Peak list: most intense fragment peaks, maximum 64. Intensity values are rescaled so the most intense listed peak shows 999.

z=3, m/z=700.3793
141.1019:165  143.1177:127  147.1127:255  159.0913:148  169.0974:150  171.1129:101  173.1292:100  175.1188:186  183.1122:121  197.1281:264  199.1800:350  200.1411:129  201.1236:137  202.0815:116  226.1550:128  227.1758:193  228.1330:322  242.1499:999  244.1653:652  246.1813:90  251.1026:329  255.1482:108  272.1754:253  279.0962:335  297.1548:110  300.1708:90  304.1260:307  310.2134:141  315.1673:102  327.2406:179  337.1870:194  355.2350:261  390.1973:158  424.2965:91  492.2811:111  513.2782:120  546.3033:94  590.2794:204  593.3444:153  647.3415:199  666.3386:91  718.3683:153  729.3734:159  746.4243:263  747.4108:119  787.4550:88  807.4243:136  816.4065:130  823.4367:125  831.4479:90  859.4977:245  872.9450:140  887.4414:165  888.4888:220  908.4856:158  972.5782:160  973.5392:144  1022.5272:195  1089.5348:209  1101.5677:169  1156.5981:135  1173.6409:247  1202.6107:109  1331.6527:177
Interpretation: GALLLNSVELEELKAENEK - 0.99
Elemental formula: C91H155N23O33; Calculated monoisotopic mass: 2098.1158 Da; Share of listed intensity explained: 30%; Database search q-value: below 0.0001; From protein: Golgin B1 (GOLGB1, A0AAA9SMB5); Protein positions: 492-510; Taxon: Bos taurus; Precursor neutral mass: 2098.116 Da; Residues the ladder does not order: G1-L3, N6-V8, A15-E16, N17-E18
Annotation:
141.1019:165(?)  143.1177:127(?)  147.1127:255(y(1))  159.0913:148(?)  169.0974:150(?)  171.1129:101(?)  173.1292:100(?)  175.1188:186(?)  183.1122:121(?)  197.1281:264(?)  199.1800:350(?)  200.1411:129(?)  201.1236:137(?)  202.0815:116(?)  226.1550:128(?)  227.1758:193(?)  228.1330:322(?)  242.1499:999(b(3))  244.1653:652(?)  246.1813:90(?)  251.1026:329(?)  255.1482:108(?)  272.1754:253(?)  279.0962:335(?)  297.1548:110(internal-LNS-H2O)  300.1708:90(?)  304.1260:307(?)  310.2134:141(?)  315.1673:102(internal-LNS)  327.2406:179(a(4))  337.1870:194(?)  355.2350:261(b(4))  390.1973:158(y(3))  424.2965:91(?)  492.2811:111(?)  513.2782:120(?)  546.3033:94(?)  590.2794:204(y(5))  593.3444:153(?)  647.3415:199(?)  666.3386:91(y(11) 2+)  718.3683:153(y(6))  729.3734:159(?)  746.4243:263(b(14)-H2O 2+)  747.4108:119(?)  787.4550:88(?)  807.4243:136(?)  816.4065:130(y(14) 2+)  823.4367:125(?)  831.4479:90(y(7))  859.4977:245(?)  872.9450:140(y(15) 2+)  887.4414:165(?)  888.4888:220(?)  908.4856:158(?)  972.5782:160(?)  973.5392:144(?)  1022.5272:195(?)  1089.5348:209(y(9))  1101.5677:169(?)  1156.5981:135(?)  1173.6409:247(?)  1202.6107:109(y(10))  1331.6527:177(y(11))
Likely interfering peptide: RLSVVFGEHTLLVTVSGQR (3+), giving y(1) 175.12, y(6) 647.34, y(8) 859.50, b(8) 888.49, y(9) 972.58

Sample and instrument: The origin of the sample is Bos taurus. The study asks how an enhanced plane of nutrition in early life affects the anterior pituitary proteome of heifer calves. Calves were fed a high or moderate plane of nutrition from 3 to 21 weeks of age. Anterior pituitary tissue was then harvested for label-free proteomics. The sample: material: anterior pituitary; time: 21 weeks of age. The peptides result from digestion with trypsin. MS2 spectra: HCD, acquired on Q Exactive HF.